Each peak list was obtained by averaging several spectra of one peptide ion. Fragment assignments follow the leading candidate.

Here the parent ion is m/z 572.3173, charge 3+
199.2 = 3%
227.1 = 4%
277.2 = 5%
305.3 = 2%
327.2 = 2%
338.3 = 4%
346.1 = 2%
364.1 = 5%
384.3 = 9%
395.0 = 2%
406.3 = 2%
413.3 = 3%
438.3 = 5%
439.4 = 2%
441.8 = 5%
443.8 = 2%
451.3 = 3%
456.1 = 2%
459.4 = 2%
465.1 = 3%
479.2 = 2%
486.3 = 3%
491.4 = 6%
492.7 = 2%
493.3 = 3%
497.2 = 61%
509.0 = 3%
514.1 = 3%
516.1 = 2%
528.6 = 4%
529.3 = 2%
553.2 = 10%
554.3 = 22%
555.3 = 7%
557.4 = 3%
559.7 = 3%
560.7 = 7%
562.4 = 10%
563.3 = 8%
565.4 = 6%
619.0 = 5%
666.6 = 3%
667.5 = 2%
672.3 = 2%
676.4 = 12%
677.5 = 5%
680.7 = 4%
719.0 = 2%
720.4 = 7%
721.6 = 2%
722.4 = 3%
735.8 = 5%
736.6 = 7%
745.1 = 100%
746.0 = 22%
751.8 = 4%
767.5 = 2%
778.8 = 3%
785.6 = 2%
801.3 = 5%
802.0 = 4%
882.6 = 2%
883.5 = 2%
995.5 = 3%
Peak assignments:
m/z 438.3: y3 +YKK
m/z 767.5: y6 +DTI
m/z 384.3: y6(2+)
m/z 882.6: y7 +D
m/z 441.8: y7(2+)
m/z 995.5: y8 +L
m/z 562.4: y9(2+) +Q
m/z 619.0: y10(2+) +I
m/z 676.4: y11(2+) +D
m/z 745.1: y12(2+) +H
m/z 497.2: y12(3+)
m/z 227.1: b2 +IL
m/z 364.1: b3 +H
m/z 479.2: b4 +D
m/z 720.4: b6 +IQ
m/z 553.2: y9-H2O(2+)
m/z 199.2: a2
Sequence: ILHDIQLDDTIYKK
Probability: 99%
Formula: C78H127N19O24
Monoisotopic mass: 1713.9301 Da
Stretches of unproven order: D9-I11, Y12-K14

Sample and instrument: Taxon: Plasmodium falciparum. Fragmentation | CID. The fragment scans are low resolution (about ±0.5 m/z).